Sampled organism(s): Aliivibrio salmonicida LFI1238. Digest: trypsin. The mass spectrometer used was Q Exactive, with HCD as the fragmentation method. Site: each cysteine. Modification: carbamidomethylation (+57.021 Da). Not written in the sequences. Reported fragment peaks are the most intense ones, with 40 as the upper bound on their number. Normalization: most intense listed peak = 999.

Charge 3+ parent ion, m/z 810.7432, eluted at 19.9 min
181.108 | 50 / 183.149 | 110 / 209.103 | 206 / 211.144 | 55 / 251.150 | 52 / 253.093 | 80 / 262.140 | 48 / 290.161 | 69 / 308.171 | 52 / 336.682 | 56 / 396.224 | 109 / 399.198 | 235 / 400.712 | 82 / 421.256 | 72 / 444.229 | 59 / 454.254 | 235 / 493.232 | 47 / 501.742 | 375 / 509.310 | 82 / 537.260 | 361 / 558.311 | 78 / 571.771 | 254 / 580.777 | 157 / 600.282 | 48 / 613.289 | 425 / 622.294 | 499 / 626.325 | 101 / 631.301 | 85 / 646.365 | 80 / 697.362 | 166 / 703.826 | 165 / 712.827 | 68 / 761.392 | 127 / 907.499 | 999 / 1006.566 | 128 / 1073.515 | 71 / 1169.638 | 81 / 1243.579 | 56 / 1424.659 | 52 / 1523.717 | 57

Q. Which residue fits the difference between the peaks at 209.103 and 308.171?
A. For a gap of 99.068, the match is valine (V), with residue mass 99.068.

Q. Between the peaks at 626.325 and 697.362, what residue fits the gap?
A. The difference is 71.037, which corresponds to alanine (A), residue mass 71.037.

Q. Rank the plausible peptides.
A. HAVLHNQSDASTYVPLANIHDK (0.99)

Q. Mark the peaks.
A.
181.108: a2
183.149: int PL-CO
209.103: b2
211.144: int PL
251.150: int LH
253.093: int HD
262.140: y2
290.161: b3-H2O
308.171: b3
336.682: b6++
396.224: int PLAN
399.198: y3
400.712: b7++
421.256: b4
444.229: b8++
454.254: y8++
493.232: b9-NH3++
501.742: b9++
509.310: int PLANI
537.260: b10++
558.311: b5
571.771: b11-H2O++
580.777: b11++
622.294: b12-H2O++
626.325: y5
631.301: b12++
646.365: int PLANIH
697.362: y6
703.826: b13-H2O++
712.827: b13++
907.499: y8
1006.566: y9
1073.515: b10
1169.638: y10
1243.579: b12-H2O
1424.659: b13
1523.717: b14

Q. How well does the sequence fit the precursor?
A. By calculation the m/z is 810.7435, which means an error of -0.4 ppm.

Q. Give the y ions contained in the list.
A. y2, y3, y5, y6, y8, y9 and y10.

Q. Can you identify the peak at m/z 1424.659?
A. m/z 1424.659, ion b13, the first 13 residues (HAVLHNQSDASTY), charge 1+.

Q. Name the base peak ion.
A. m/z 907.499 = y8; the last 8 residues (PLANIHDK), charge 1+.